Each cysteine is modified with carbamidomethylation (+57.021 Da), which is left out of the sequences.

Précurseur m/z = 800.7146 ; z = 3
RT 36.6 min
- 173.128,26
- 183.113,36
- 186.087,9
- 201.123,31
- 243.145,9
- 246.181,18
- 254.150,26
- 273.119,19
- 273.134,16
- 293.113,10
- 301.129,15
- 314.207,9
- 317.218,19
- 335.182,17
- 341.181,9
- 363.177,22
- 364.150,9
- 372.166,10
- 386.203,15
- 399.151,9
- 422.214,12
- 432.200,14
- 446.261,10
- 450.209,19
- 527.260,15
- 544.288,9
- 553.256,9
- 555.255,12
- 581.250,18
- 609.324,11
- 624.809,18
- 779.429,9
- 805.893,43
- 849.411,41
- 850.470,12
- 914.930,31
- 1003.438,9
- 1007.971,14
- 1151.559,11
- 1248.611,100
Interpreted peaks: 246.18 (y2), 317.22 (y3), 446.26 (y4), 609.32 (y5), 779.43 (y7), 850.47 (y8), 1151.56 (y11), 1248.61 (y12), 624.81 (y12^2+), 805.89 (y16^2+), 849.41 (y17^2+), 914.93 (y18^2+), 1007.97 (y19^2+), 201.12 (b2), 386.20 (b4), 183.11 (b2-H2O), 254.15 (b3-H2O), 555.26 (b5-NH3), 173.13 (a2), 186.09 (AN internal), 273.12 (SAN internal), 273.13 (NW-CO internal), 293.11 (YE internal), 301.13 (NW internal), 363.18 (PAGH internal), 364.15 (YEA internal), 372.17 (ANW internal), 399.15 (PGED internal)
Interpretation: LSANWMSPAGHPGEDAGLYEAVK (firm, 99%)
Modifications: none; Elemental formula: C106H158N28O34S; Matched intensity: 80%; Bonds covered: 13 of 22; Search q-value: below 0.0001; From protein: Phosphoribosylformylglycinamidine synthase (purL, B6EH08); Protein positions: 737-759; Organism: Aliivibrio salmonicida; Neutral mass: 2399.122 Da; Order not fixed by the main ion series: L1-S2, A3-N4, P8-H11, G13-D15, G17-L18, V22-K23

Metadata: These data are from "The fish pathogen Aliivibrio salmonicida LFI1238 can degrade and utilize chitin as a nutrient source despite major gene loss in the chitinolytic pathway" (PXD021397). Origin (species): Aliivibrio salmonicida LFI1238. Sample details: strain: LFI1238; medium: minimal medium with 1% beta-chitin as sole carbon source; time: mid-exponential phase. Peptides were produced with trypsin as the protease. The measurements used Q Exactive as the mass spectrometer and HCD for fragmentation.